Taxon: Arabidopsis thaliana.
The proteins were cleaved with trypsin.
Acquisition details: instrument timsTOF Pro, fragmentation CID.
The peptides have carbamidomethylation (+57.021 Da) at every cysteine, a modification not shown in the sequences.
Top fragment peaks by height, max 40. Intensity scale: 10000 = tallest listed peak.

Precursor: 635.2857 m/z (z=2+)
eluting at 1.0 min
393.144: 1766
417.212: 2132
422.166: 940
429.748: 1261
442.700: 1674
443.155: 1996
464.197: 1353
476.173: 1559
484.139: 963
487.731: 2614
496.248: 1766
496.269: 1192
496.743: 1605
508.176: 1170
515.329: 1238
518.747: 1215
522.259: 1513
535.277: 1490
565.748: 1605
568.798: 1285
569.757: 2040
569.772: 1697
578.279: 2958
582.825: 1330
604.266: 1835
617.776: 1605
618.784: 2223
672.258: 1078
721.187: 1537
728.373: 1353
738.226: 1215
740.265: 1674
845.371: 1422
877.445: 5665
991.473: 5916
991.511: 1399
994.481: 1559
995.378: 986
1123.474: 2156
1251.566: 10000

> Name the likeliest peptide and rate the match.
DYNDDDEKKK (prob. 99%)

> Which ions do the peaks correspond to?
m/z 393.14: b3
m/z 487.73: y8-NH3^2
m/z 496.25: y8^2
m/z 508.18: b4
m/z 515.33: y4-NH3
m/z 738.23: b6
m/z 877.45: y7
m/z 991.47: y8
m/z 995.38: b8
m/z 1123.47: b9